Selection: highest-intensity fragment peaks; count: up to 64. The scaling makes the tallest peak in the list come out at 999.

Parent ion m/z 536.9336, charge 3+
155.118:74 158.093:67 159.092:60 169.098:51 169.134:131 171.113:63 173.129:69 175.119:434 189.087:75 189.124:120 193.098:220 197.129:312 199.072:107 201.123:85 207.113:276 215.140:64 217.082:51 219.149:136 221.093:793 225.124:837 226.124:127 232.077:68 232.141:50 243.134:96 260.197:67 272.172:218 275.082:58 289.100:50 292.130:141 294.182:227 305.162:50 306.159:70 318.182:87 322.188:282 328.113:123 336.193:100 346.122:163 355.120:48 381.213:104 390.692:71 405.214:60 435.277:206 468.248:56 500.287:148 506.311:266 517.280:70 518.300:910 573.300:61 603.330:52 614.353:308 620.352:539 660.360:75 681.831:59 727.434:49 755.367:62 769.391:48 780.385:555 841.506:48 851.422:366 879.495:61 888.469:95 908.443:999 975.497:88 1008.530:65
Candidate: VFC(+57.02)GHEYTLQNLK
How sure: 90%
Monoisotopic mass: 1607.7766 Da; Mass error: +1.5 ppm; Explained intensity: 6%; Cleavages seen: 6 of 12; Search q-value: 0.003; Order not shown by the fragments: C3-G4, Y7-N11, L12-K13
Peak annotations:
m/z 219.149: a2
m/z 260.197: y2
m/z 292.130: b5-H2O^2+
m/z 573.300: y9^2+
m/z 681.831: y11^2+
m/z 755.367: y12^2+
m/z 879.495: y7
m/z 1008.530: y8

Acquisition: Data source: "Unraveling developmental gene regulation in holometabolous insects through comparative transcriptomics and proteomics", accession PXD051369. The sample was prepared from Bombyx mori. Sample details: material: whole animal; time: pupa, day 3 post-pupation; stage: pupa. The enzyme used for digestion was trypsin. Acquisition: HCD on Orbitrap Exploris 480.